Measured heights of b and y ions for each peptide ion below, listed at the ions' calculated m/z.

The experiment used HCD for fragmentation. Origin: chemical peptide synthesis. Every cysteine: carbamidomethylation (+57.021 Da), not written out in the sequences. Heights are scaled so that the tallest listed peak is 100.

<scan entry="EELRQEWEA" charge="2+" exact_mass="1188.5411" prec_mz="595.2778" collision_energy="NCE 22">
<peak_mz>219.098 259.092 372.177 393.193 405.177 486.233 528.278 530.757 534.219 550.754 656.336 662.278 785.379 818.379 931.463 971.458 1100.501</peak_mz>
<relInt>24 11 2 1 14 25 7 1 2 100 5 3 37 8 12 79 5</relInt>
<ion>"y2" "b2" "b3" "b6^2" "y3" "b7^2" "b4" "y8^2" "y4" "b8^2" "b5" "y5" "b6" "y6" "y7" "b7" "b8"</ion>
</scan>

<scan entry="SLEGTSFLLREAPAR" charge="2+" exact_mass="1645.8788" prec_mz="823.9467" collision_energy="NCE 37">
<peak_mz>175.119 201.123 330.166 343.209 414.246 463.283 536.817 543.289 580.333 630.857 659.367 723.889 780.431 1233.647 1304.684 1472.774</peak_mz>
<relInt>97 66 5 30 84 5 6 37 14 7 100 14 6 25 17 14</relInt>
<ion>"y1" "b2" "b3" "y3" "y4" "y8^2" "y9^2" "y5" "y10^2" "y11^2" "y12^2" "y13^2" "y14^2" "b11" "b12" "b14"</ion>
</scan>

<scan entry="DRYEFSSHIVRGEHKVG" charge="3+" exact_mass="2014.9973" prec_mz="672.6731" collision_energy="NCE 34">
<peak_mz>175.108 272.135 303.203 511.720 564.241 568.262 626.326 695.847 782.427 788.879 798.342 857.408 881.495 885.374 921.456</peak_mz>
<relInt>35 15 47 36 28 19 13 11 14 74 15 100 18 63 16</relInt>
<ion>"y2" "b2" "y3" "b8^2" "b4" "b9^2" "y6" "b11^2" "y7" "b13^2" "b6" "b14^2" "y8" "b7" "b15^2"</ion>
</scan>